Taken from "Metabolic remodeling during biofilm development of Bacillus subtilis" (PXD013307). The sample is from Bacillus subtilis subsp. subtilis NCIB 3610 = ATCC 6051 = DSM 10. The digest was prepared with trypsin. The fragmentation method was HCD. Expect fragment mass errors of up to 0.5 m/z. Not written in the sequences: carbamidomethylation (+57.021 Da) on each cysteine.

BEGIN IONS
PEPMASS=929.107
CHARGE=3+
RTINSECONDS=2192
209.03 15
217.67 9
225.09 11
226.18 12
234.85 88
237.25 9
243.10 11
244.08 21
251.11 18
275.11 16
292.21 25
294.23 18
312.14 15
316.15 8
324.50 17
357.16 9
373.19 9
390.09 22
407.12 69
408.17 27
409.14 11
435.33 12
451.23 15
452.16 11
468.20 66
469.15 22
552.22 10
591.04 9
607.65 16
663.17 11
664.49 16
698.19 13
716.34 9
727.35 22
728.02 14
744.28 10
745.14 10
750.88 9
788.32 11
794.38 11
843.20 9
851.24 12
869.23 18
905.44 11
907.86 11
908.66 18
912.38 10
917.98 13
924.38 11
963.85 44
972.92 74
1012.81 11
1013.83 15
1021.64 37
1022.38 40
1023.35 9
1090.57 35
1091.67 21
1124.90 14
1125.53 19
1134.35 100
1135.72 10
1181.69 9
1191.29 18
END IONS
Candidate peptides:
1. YQDLSHVQNQMMLFQNQPDHRR (prob. 90%)
Modified residues: none
Elemental formula: C118H181N39O36S2
Calculated mass: 2784.2973 Da
Intensity explained: 35%
Cleavages seen: 6 of 21
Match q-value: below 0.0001
Source protein: Biotin biosynthesis cytochrome P450 (bioI, P53554)
Protein positions: 70-91
Neutral mass: 2784.299 Da
Stretches of unproven order: Y1-Q2, L4-H6, V7-Q8, Q10-D19, H20-R22
Fragment annotation:
  234.85 y3²⁺
  275.11 b2-NH3
  292.21 b2
  390.09 b3-NH3
  407.12 b3
  408.17 b3+i
  451.23 y3-NH3
  468.20 y3
  469.15 y3+i
  727.35 b6-NH3 or y17³⁺
  744.28 b6
  851.24 y13²⁺
  905.44 y7-NH3
  907.86 y14²⁺
  1021.64 y16²⁺